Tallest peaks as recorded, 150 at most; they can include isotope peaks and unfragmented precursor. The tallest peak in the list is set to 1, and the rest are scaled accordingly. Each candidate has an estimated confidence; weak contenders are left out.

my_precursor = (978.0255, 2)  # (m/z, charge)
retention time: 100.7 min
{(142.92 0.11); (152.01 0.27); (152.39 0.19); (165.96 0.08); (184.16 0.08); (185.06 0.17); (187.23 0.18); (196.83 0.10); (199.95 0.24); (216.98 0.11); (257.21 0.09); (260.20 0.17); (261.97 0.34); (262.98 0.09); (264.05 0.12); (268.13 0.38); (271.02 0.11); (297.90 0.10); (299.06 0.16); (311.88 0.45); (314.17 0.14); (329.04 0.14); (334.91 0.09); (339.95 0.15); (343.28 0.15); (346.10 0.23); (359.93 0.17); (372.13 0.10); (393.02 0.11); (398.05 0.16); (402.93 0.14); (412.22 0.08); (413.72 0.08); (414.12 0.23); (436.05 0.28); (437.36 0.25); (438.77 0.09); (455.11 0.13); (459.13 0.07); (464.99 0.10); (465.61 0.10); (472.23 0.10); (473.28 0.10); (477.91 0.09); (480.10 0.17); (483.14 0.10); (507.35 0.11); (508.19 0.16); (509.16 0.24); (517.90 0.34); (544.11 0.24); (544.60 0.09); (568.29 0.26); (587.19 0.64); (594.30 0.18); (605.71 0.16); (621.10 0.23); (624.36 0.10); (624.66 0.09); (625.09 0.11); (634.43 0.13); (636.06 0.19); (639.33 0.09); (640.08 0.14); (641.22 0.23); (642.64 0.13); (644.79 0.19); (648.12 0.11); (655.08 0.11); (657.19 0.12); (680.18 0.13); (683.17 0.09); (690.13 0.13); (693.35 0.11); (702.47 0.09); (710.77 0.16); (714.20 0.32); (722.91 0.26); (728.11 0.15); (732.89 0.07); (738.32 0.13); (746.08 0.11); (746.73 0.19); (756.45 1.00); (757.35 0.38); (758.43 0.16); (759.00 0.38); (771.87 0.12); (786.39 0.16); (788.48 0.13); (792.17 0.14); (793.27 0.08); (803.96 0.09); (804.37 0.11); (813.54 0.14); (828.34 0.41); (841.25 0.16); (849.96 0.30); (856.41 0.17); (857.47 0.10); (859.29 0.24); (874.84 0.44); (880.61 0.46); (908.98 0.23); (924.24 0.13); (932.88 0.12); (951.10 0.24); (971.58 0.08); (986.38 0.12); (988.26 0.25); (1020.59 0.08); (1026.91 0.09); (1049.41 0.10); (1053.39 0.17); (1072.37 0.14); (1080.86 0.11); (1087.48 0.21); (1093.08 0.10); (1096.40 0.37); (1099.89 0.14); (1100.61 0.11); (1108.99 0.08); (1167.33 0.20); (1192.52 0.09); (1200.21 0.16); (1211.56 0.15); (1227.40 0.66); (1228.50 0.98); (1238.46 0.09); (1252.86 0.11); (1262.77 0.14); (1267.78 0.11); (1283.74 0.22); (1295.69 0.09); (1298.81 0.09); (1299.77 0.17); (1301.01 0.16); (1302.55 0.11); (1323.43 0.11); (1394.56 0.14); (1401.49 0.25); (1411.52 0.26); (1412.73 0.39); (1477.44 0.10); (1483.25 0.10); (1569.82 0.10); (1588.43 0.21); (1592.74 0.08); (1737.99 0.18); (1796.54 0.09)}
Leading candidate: AQADGTLAQEITPVTIAQK
Confidence in the match: 90%
Mods: none
Elemental formula: C84H143N23O30
Precursor error: -0.3 ppm
Cleavages seen: 9 of 18
Source protein: Beta-ketoadipyl-CoA thiolase (pcaF, Q0K4S3)
Position in protein: 195-213
Taxon: Cupriavidus necator
Precursor neutral mass: 1954.036 Da
Peak identities: 756.45 y7 | 1227.40 y11 | 757.35 y7 M+1 | 1411.52 y13 | 544.11 b6 | 199.95 b2 | 346.10 y3 | 728.11 b8 | 640.08 b7-NH3 | 657.19 b7 | 271.02 b3 | 1569.82 y15 | 459.13 y4

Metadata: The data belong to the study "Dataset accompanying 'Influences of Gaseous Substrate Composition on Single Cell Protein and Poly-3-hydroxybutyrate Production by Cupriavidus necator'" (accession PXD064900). Organism(s): Cupriavidus necator H16. Cupriavidus necator was grown in bioreactors on different H2:CO2 gas ratios (1:1, 3:1, 8:1) to study single cell protein and PHB production. Cell pellets were sampled on days 0, 1 and 7 for label-free proteomics to compare protein expression across gas ratios and time. The sample: strain: H16 (ATCC 17699); material: cell pellet; medium: defined minimal medium DSM 55 modified. The proteins were cleaved with trypsin. Data were collected on Orbitrap Fusion Lumos. Fragment tolerance: 0.5 m/z.